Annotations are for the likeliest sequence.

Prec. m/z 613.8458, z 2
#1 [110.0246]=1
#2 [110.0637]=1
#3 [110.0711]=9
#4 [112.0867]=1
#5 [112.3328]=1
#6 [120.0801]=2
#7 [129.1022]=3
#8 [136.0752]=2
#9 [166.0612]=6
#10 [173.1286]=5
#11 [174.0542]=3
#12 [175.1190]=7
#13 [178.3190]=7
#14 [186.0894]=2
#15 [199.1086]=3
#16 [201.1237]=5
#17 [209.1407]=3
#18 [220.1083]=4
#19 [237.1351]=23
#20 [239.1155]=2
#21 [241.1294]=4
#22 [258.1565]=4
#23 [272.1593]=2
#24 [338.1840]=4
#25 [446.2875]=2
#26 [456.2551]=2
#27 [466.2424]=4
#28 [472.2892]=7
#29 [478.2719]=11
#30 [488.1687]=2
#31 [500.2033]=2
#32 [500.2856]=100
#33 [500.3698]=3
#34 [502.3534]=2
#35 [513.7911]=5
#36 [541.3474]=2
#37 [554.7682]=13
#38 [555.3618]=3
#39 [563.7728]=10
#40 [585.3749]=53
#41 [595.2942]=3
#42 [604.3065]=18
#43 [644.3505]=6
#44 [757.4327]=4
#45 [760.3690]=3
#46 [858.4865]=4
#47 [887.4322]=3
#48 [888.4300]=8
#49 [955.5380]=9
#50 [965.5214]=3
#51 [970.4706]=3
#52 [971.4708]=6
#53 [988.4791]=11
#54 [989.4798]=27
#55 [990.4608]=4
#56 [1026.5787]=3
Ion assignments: 175.1190 [y1 +R], 644.3505 [y6], 757.4327 [y7 +I], 858.4865 [y8 +T], 955.5380 [y9 +P], 478.2719 [y9^2], 1026.5787 [y10 +A], 513.7911 [y10^2], 201.1237 [b2 +SI], 272.1593 [b3 +A], 173.1286 [a2], 112.0867 [imm(R-17)]
Interpretation: SIAPTIGQNIGR, 0.90
Chemical formula: C52H91N17O17; Calculated mass: 1225.6779 Da; Explained intensity: 15%; Bonds covered: 6 of 11; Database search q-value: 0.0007; Measured neutral mass: 1225.677 Da; Order taken from the database: S1-I2, G7-G11

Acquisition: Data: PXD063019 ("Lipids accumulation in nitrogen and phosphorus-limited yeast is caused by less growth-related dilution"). The study covers Yarrowia lipolytica and Rhodotorula toruloides. Experimental condition: strain: IFO0880; material: cells; method: label-free data-dependent acquisition, Orbitrap Fusion Lumos. Digestion protease: trypsin. Dissociation method: HCD.